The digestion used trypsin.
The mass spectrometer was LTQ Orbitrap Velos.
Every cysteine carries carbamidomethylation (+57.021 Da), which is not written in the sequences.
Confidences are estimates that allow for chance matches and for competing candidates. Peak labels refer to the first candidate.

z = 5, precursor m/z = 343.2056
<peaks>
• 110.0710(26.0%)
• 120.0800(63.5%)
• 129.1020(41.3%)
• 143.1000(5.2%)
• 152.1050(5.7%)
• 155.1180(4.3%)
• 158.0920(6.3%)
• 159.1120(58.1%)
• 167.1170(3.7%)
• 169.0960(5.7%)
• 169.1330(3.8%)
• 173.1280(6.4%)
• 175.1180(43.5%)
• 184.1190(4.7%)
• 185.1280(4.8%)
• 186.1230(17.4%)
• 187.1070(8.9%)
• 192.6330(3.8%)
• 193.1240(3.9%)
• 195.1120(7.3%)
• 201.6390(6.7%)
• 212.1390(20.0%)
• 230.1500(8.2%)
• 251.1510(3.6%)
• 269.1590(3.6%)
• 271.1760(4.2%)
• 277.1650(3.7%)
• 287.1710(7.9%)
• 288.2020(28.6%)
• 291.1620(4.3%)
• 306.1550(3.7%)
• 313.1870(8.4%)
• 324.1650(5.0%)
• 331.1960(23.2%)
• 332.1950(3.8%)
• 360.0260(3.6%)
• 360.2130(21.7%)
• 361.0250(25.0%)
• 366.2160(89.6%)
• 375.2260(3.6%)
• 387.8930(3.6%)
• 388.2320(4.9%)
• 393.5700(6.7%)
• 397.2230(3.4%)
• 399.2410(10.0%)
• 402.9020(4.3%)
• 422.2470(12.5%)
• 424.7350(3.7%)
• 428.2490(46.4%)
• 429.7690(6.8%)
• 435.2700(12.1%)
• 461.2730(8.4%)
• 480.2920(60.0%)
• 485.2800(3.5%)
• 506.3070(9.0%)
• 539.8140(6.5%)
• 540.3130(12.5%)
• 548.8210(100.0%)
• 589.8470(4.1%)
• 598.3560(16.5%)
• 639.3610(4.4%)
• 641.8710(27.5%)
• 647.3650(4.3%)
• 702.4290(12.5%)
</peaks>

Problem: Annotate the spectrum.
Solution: {"175.1180": "y1", "288.2020": "y2", "435.2700": "y3", "506.3070": "y4", "702.4290": "y6", "429.7690": "y7²⁺", "480.2920": "y8²⁺", "548.8210": "y9²⁺", "366.2160": "y9³⁺", "598.3560": "y10²⁺", "399.2410": "y10³⁺", "641.8710": "y11²⁺", "428.2490": "y11³⁺", "461.2730": "y12³⁺", "277.1650": "y12⁵⁺", "230.1500": "b2", "331.1960": "b3", "402.9020": "b11³⁺", "639.3610": "b12²⁺", "158.0920": "y1-NH3", "271.1760": "y2-NH3", "539.8140": "y9-H2O²⁺", "540.3130": "y9-NH3²⁺", "589.8470": "y10-NH3²⁺", "212.1390": "b2-H2O", "313.1870": "b3-H2O", "159.1120": "internal-VS-CO", "169.0960": "internal-VS-H2O", "187.1070": "internal-VS", "306.1550": "internal-SVH-H2O", "324.1650": "internal-SVH", "332.1950": "internal-AFI", "110.0710": "H immonium", "120.0800": "F immonium"}

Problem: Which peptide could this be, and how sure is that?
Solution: KTTVSVHTRPVAFIR
ID confidence: very high